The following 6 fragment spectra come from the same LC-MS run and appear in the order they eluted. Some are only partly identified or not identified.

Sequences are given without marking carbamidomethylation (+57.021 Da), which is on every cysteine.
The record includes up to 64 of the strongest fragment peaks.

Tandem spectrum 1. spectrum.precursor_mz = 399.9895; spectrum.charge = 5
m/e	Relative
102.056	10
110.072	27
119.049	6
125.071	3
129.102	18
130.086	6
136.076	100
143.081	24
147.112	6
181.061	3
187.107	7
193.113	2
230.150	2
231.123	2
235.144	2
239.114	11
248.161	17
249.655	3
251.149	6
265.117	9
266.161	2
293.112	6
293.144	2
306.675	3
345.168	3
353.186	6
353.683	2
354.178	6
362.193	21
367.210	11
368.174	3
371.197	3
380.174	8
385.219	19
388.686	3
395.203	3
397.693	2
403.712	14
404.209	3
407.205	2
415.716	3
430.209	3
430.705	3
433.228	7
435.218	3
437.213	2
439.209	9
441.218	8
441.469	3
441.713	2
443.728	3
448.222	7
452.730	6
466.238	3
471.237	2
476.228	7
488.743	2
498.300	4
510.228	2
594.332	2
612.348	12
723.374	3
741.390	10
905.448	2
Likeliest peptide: TSS(ph)KHKEDVYENLHTK
Match probability: 50%
Next best: TS(ph)SKHKEDVYENLHTK, 35%; T(ph)SSKHKEDVYENLHTK, 10%
Positional isomers that this scan does not fully resolve.
Protein: Tyrosine-protein phosphatase non-receptor type 6 (PTPN6, P29350) | Residues: 555-570
Peak annotations (top candidate):
y1	147.112
y2	248.161
y3	385.219
y3²⁺	193.113
y4	498.300
y4²⁺	249.655
y5	612.348
y5²⁺	306.675
y6	741.390
y6²⁺	371.197
y7²⁺	452.730
y1-H2O	129.102
y1-NH3	130.086
y2-H2O	230.150
y3-H2O	367.210
y5-H2O	594.332
y6-H2O	723.374
y6-H2O²⁺	362.193
y7-H2O²⁺	443.728
b8-H3PO4²⁺	448.222
internal HT	239.114
internal LH	251.149
internal YE-CO	265.117
internal KH	266.161
internal YE	293.112
internal HKE	395.203
internal NLHT	466.238
internal HKED	510.228
imm. E	102.056
imm. H	110.072
imm. Y	136.076

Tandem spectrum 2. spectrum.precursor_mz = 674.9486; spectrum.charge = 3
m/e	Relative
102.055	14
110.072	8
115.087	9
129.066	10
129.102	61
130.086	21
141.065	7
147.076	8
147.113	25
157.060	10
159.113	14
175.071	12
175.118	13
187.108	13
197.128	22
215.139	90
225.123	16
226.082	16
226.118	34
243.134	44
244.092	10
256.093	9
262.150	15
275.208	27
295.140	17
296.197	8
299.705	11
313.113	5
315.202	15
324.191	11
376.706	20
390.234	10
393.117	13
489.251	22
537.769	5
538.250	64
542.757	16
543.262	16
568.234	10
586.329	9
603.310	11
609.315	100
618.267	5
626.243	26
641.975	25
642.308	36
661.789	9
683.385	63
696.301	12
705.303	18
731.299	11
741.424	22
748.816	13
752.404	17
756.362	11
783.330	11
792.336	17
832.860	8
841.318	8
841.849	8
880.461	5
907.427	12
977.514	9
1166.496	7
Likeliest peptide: ELVSSSSS(ph)GSDSDSEVDKK
Match probability: 60%
Next best: ELVSSSSSGS(ph)DSDSEVDKK, 15%; ELVSSSS(ph)SGSDSDSEVDKK, 15%
Positional isomers that this scan does not fully resolve.
Protein: Activated RNA polymerase II transcriptional coactivator p15 (SUB1, P53999) | Residues: 6-24
Peak annotations (top candidate):
y1	147.113
y2	275.208
y3	390.234
y8	907.427
y11	1166.496
y16²⁺	841.318
b2	243.134
b6	603.310
y1-H2O	129.102
y1-NH3	130.086
y3-NH3²⁺	187.108
y12-H3PO4²⁺	618.267
y13-H3PO4²⁺	661.789
y14-H3PO4²⁺	705.303
y15-H3PO4²⁺	748.816
y16-H3PO4²⁺	792.336
b2-H2O	225.123
b3-H2O	324.191
a1	102.055
a2	215.139

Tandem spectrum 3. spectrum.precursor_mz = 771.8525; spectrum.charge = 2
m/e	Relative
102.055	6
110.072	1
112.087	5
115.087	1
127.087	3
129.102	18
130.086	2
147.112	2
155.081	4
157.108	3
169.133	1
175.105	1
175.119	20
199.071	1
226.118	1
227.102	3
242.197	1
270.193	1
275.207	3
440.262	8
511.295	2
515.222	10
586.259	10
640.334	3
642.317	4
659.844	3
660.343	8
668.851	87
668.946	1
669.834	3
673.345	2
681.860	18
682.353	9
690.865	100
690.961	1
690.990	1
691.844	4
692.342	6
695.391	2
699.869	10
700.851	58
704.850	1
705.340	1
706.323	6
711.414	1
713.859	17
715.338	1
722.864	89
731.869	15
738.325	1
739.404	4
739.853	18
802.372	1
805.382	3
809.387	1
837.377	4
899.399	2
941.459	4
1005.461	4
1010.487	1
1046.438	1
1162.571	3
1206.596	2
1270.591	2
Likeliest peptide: RLTS(ph)AEVPM(ox)ATDR
Match probability: 75%
Next best: RLT(ph)SAEVPM(ox)ATDR, 20%
Positional isomers that this scan does not fully resolve.
Protein: Rho family-interacting cell polarization regulator 2 (RIPOR2, Q9Y4F9) | Residues: 570-582
Peak annotations (top candidate):
y1	175.119
y6	706.323
y7	805.382
y9	1005.461
b2	270.193
b6	738.325
b7	837.377
y1-H2O	157.108
y6-CH4SO	642.317
b4-H3PO4	440.262
b5-H3PO4	511.295
b6-H3PO4	640.334
b7-H3PO4	739.404
b12-H3PO4	1270.591
a2	242.197
a7	809.387
p-H3PO4²⁺	722.864
p-CH4SO²⁺	739.853
imm. E	102.055
imm. R-NH3	112.087

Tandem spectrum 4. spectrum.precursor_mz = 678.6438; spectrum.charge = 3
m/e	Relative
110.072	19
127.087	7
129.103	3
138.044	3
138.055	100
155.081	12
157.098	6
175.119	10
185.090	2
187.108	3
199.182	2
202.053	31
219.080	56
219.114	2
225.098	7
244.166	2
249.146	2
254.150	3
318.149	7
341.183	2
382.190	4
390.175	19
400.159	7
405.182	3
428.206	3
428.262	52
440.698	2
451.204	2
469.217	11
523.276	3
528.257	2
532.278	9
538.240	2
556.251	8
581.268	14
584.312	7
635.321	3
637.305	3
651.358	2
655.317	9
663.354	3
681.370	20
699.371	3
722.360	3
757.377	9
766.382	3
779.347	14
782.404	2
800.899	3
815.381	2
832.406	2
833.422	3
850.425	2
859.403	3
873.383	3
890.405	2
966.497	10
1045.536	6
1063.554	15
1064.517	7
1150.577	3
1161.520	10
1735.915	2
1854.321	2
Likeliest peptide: AM(ox)VSPFHSPPSTPSS(ph)PGVR
Match probability: 90%
Next best: AM(ox)VSPFHSPPSTPS(ph)SPGVR, 5%
Positional isomers that this scan does not fully resolve.
Theoretical neutral mass: 2032.9078 Da | Protein: CapZ-interacting protein (RCSD1, Q6JBY9) | Residues: 113-131
Peak annotations (top candidate):
y1	175.119
y4	428.262
y7	779.347
y7²⁺	390.175
y8²⁺	440.698
y11	1161.520
y11²⁺	581.268
y15²⁺	815.381
b2	219.080
b3	318.149
b4	405.182
b8	873.383
y5-H3PO4²⁺	249.146
y6-H3PO4	584.312
y7-H3PO4	681.370
y7-H3PO4²⁺	341.183
y8-H3PO4	782.404
y10-H3PO4	966.497
y11-H3PO4	1063.554
y11-H3PO4²⁺	532.278
y12-H3PO4	1150.577
y15-H3PO4²⁺	766.382
b2-CH4SO	155.081
b3-CH4SO	254.150
b7-CH4SO	722.360
internal GV-CO	129.103
internal GV	157.098
internal SP	185.090
internal VS	187.108
internal HS	225.098
internal PFH	382.190
internal SPFH	469.217
imm. H	110.072

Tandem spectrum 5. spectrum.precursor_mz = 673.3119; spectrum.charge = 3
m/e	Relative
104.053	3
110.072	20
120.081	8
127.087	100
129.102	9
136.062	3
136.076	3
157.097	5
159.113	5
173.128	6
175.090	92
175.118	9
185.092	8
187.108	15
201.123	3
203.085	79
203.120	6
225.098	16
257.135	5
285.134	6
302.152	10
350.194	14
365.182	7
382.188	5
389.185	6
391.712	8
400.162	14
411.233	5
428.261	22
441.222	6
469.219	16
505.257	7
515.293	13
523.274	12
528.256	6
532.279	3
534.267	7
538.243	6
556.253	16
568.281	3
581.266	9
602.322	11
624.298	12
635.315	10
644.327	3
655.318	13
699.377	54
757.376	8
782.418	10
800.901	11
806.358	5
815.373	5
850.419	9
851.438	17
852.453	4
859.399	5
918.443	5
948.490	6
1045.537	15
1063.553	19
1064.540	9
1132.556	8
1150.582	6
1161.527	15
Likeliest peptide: AMVSPFHSPPST(ph)PSSPGVR
Match probability: 95%
Theoretical neutral mass: 2016.9129 Da | Protein: CapZ-interacting protein (RCSD1, Q6JBY9) | Residues: 113-131
Peak annotations:
y1	175.118
y4	428.261
y5	515.293
y6	602.322
y7	699.377
y7²⁺	350.194
y11	1161.527
y11²⁺	581.266
y15²⁺	815.373
b2	203.085
b3	302.152
b4	389.185
y4-NH3	411.233
y8-H3PO4	782.418
y8-H3PO4²⁺	391.712
y11-H3PO4	1063.553
y11-H3PO4²⁺	532.279
y12-H3PO4	1150.582
y13-H3PO4²⁺	644.327
a2	175.090
internal GV-CO	129.102
internal GV	157.097
internal VS-CO	159.113
internal SP	185.092
internal VS	187.108
internal HS	225.098
internal FH	285.134
internal PFH	382.188
internal SPFH	469.219
imm. M	104.053
imm. H	110.072
imm. F	120.081

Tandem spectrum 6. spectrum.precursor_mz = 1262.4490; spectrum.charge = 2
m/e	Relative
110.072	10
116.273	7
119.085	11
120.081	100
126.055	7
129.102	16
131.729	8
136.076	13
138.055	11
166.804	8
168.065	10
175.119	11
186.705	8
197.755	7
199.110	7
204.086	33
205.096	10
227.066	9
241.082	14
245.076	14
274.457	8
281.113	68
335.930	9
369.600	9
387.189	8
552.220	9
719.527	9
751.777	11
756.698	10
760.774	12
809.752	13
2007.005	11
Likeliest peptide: none found

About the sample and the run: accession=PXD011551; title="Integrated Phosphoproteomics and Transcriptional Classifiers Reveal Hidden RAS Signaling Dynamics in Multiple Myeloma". Organism(s): Homo sapiens. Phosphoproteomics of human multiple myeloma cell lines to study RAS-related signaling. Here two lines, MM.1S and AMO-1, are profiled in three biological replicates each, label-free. Sample conditions: health: multiple myeloma; strain: AMO-1; extract: phosphopeptide enrichment (Fe3+-IMAC). Protein digestion was performed with trypsin. The measurements used Q Exactive Plus as the mass spectrometer and HCD for fragmentation.